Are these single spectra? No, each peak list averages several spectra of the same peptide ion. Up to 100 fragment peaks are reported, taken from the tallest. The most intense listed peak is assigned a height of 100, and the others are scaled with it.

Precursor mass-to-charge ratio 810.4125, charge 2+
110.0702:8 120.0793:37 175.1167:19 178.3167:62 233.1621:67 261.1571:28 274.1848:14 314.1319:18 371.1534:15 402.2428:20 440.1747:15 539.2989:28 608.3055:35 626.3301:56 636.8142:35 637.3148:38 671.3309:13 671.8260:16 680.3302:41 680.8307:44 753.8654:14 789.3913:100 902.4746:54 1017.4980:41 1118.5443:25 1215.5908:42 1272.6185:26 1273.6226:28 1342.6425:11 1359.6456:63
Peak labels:
y1+ 175.1167
y2+ 274.1848
y3+ 402.2428
y4+ 539.2989
y5+ 626.3301
y6+ 789.3913
y7+ 902.4746
y8+ 1017.4980
y9+ 1118.5443
y10+ 1215.5908
y10++ 608.3055
y11+ 1272.6185
y11++ 636.8142
y12+ 1359.6456
y12++ 680.3302
y13++ 753.8654
b2+ 261.1571
y12-H2O++ 671.3309
a2+ 233.1621
int PTD 314.1319
int GPTD 371.1534
imm. H 110.0702
imm. F 120.0793
y11++ 13C 637.3148
y12-H2O++ 13C 671.8260
y12++ 13C 680.8307
y11+ 13C 1273.6226
ID: LFSGPTDIYSHQVR
Assignment confidence: 0.99
Formula: C73H110N20O22; Monoisotopic mass: 1618.8104 Da; Bond coverage: 13 of 13; From protein: Stringent starvation protein A (sspA, P0ACA3); Protein positions: 13-26; Taxon: Escherichia coli; Order taken from the database: none

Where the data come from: Organism(s): Escherichia coli. Note that fragmentation was by HCD.